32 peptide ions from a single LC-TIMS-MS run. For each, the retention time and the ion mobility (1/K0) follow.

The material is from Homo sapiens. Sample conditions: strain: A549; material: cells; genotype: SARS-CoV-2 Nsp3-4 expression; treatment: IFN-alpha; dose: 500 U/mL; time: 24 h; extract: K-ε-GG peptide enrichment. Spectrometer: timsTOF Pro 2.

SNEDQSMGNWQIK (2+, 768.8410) RT 31.1 min; 1/K0 = 0.958
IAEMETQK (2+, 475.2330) RT 18.5 min; 1/K0 = 0.780
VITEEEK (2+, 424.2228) RT 16.6 min; 1/K0 = 0.745
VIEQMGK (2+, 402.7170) RT 18.9 min; 1/K0 = 0.725
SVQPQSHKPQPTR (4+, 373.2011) RT 13.5 min; 1/K0 = 0.705
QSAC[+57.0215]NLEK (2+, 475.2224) RT 16.1 min; 1/K0 = 0.788
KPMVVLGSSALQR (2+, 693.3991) RT 29.9 min; 1/K0 = 0.975
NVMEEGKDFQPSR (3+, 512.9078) RT 24.9 min; 1/K0 = 0.769
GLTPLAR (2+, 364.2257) RT 25.8 min; 1/K0 = 0.714
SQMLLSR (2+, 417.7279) RT 25.5 min; 1/K0 = 0.760
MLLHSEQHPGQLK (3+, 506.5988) RT 21.9 min; 1/K0 = 0.780
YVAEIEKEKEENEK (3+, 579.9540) RT 19.7 min; 1/K0 = 0.811
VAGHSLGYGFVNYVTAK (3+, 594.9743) RT 36.7 min; 1/K0 = 0.849
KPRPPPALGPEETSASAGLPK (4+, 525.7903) RT 27.0 min; 1/K0 = 0.813
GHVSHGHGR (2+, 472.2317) RT 13.0 min; 1/K0 = 0.771
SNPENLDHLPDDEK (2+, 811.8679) RT 25.2 min; 1/K0 = 1.007
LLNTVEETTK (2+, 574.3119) RT 24.7 min; 1/K0 = 0.840
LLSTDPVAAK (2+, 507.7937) RT 26.3 min; 1/K0 = 0.807
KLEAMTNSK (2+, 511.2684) RT 16.3 min; 1/K0 = 0.818
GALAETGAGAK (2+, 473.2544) RT 17.7 min; 1/K0 = 0.780
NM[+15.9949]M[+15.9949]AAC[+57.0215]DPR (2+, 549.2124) RT 22.0 min; 1/K0 = 0.844
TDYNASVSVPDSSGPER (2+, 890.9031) RT 27.2 min; 1/K0 = 1.034
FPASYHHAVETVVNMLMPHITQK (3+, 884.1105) RT 46.4 min; 1/K0 = 1.063
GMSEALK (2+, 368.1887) RT 20.3 min; 1/K0 = 0.705
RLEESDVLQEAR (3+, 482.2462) RT 26.8 min; 1/K0 = 0.777
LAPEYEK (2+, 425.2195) RT 19.8 min; 1/K0 = 0.758
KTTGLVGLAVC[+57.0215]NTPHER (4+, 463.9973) RT 28.3 min; 1/K0 = 0.767
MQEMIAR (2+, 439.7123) RT 23.0 min; 1/K0 = 0.771
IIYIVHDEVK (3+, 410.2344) RT 29.4 min; 1/K0 = 0.755
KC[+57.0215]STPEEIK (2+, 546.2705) RT 16.2 min; 1/K0 = 0.839
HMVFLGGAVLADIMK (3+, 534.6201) RT 48.5 min; 1/K0 = 0.842
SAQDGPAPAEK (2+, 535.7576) RT 15.1 min; 1/K0 = 0.805